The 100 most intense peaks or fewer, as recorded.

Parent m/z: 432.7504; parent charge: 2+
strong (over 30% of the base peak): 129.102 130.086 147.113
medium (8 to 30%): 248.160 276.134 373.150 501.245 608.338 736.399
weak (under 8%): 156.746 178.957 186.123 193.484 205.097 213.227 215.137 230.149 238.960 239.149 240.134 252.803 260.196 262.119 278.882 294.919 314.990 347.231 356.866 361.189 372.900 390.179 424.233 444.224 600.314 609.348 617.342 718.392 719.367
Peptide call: KQFNVTK
How sure: 0.99
Next best: none
Mass error: -0.3 ppm
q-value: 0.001
Protein: V-type proton ATPase subunit E, putative (PF3D7_0934500, Q8I2H3)
Protein positions: 161-167
Protein's organism: Plasmodium falciparum
Stretches of unproven order: F3-N4
Ions assigned: 129.102 is y1-H2O+, 130.086 is y1-NH3+, 147.113 is y1+, 230.149 is y2-H2O+, 239.149 is b2-H2O+, 240.134 is b2-NH3+, 248.160 is y2+, 262.119 is internal FN, 276.134 is internal QF, 347.231 is y3+, 361.189 is internal FNV, 390.179 is internal QFN, 424.233 is prec-NH3++, 501.245 is b4-NH3+, 600.314 is b5-NH3+, 608.338 is y5+, 617.342 is b5+, 718.392 is b6+, 719.367 is y6-NH3+, 736.399 is y6+

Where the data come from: Species of origin: Plasmodium falciparum 3D7. The study characterises PTP7 (PF3D7_0301700), an exported Plasmodium falciparum protein at the Maurer's clefts involved in trafficking the virulence protein EMP1 to the red blood cell surface. GFP-tagged PTP7 was immunoprecipitated from infected red blood cell lysates with GFP-Trap and co-purifying proteins were identified by LC-MS/MS. Trophozoite-infected RBCs lysed in 1% Triton X-100; GFP-Trap pull-down; on-bead elution with formic acid/trifluoroethanol, TCEP reduction, trypsin digestion; ESI LC-MS/MS on Q Exactive HF. Recorded for this sample: material: infected red blood cells, mid-trophozoite stage; genotype: PTP7-GFP endogenous tag; treatment: GFP-Trap pull-down of PTP7-GFP; time: mid-trophozoite stage; medium: RPMI 1640 with human serum and AlbuMAX II, human red blood cells; extract: co-immunoprecipitation eluate (GFP-Trap). Proteins were cut into peptides with trypsin. MS/MS acquired on Q Exactive HF.